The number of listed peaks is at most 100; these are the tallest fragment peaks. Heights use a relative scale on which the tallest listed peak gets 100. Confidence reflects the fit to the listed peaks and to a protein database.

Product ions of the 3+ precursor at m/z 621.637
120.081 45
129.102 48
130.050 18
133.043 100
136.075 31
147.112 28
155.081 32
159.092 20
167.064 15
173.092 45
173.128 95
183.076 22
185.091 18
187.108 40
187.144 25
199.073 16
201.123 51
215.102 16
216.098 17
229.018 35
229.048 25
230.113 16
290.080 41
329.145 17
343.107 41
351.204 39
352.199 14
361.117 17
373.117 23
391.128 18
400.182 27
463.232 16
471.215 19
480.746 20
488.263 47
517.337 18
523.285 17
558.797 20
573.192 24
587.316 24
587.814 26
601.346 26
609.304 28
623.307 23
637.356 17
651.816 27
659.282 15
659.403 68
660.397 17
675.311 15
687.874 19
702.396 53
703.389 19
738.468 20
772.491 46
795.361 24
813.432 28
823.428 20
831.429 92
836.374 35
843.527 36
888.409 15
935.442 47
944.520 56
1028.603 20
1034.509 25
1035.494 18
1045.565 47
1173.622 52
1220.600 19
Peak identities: {"imm(F)": 120.081, "y1-H2O": 129.102, "imm(C(cam))": 133.043, "y1": 147.112, "a2": 173.092, "b2-H2O": 183.076, "y2-NH3": 187.108, "GAT internal": 230.113, "b3-H2O": 343.107, "y3": 351.204, "TLH internal": 352.199, "b3": 361.117, "C[Carbamidomethyl]ET-H2O internal": 373.117, "C[Carbamidomethyl]ET internal": 391.128, "y4": 488.263, "y9++": 523.285, "y10++": 558.797, "b5-H2O": 573.192, "y11++": 587.316, "y11++ 13C": 587.814, "y5": 601.346, "y6": 702.396, "y7-H2O": 813.432, "y7": 831.429, "y8": 944.520, "y9": 1045.565, "y11": 1173.622}
Matches:
1. EAC[Carbamidomethyl]ETVGATLETLHFGK [99%]
Chemical formula: C80H127N21O28S; Matched intensity: 47%; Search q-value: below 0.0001; Species: Homo sapiens

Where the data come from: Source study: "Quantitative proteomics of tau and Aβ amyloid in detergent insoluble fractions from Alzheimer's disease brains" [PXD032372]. The specimen is from Homo sapiens. Conditions of this sample: material: frontal cortex; clinical group: Alzheimer's disease. Digestion enzyme: trypsin. Spectra were recorded on Orbitrap Eclipse using HCD fragmentation.